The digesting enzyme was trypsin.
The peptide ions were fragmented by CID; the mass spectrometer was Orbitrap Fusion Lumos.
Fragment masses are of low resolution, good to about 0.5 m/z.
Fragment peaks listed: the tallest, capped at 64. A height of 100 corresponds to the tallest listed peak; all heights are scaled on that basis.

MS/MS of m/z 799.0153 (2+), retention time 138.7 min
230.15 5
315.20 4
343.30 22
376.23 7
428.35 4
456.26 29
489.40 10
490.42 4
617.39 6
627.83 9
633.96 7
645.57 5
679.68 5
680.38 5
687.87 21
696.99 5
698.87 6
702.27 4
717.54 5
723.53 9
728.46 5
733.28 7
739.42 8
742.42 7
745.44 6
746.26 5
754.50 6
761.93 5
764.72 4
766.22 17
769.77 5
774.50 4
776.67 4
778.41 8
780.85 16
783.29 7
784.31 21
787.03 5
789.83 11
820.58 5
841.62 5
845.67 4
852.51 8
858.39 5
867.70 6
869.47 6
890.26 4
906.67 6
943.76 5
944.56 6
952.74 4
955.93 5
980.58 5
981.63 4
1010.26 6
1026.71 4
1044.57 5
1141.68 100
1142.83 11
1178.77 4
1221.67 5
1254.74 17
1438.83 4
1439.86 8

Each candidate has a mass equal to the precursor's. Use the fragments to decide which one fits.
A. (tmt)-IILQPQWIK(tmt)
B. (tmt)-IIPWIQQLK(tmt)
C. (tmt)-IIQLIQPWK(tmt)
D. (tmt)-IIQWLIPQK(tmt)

B, i.e. (tmt)-IIPWIQQLK(tmt). Looking at matched b and y ions, we get 9 for A, 15 for B, 9 for C and 7 for D.

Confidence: 99%
Peak assignments:
y1 376.23
y2 489.40
y3 617.39
y4 745.44
y6 1044.57
y7 1141.68
y8 1254.74
y8++ 627.83
b1 343.30
b2 456.26
b4 739.42
b5 852.51
b6 980.58
b8 1221.67
y4-NH3 728.46
a1 315.20
a2 428.35
precursor-H2O++ 789.83
y2 M+1 490.42
b6 M+1 981.63
y7 M+1 1142.83